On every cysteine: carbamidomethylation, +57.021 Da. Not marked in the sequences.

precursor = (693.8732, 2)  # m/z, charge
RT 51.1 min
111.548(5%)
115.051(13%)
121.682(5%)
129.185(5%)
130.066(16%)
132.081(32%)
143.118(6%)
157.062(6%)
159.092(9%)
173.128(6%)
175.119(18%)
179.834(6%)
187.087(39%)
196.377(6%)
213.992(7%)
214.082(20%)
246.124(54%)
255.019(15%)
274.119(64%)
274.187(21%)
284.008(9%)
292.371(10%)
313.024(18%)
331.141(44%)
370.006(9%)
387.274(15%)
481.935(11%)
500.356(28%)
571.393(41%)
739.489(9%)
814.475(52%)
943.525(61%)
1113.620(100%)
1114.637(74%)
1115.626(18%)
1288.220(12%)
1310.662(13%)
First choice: SWGLENEALIVR
Posterior probability: 0.99
Modified residues: none; Elemental formula: C62H99N17O19; Monoisotopic mass: 1385.7303 Da; Explained intensity: 58%; From protein: Interleukin-1 receptor-like 1 (IL1RL1, Q01638); Residues: 24-35; Species: Homo sapiens; Order not fixed by the main ion series: S1-W2, N6-E7
Ions assigned: {"y1": 175.119, "y2": 274.187, "y3": 387.274, "y4": 500.356, "y5": 571.393, "y7": 814.475, "y8": 943.525, "y10": 1113.620, "b2": 274.119, "b3": 331.141, "a2": 246.124, "imm. W": 159.092}

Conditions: This sample is of Homo sapiens origin. Fragmentation = HCD.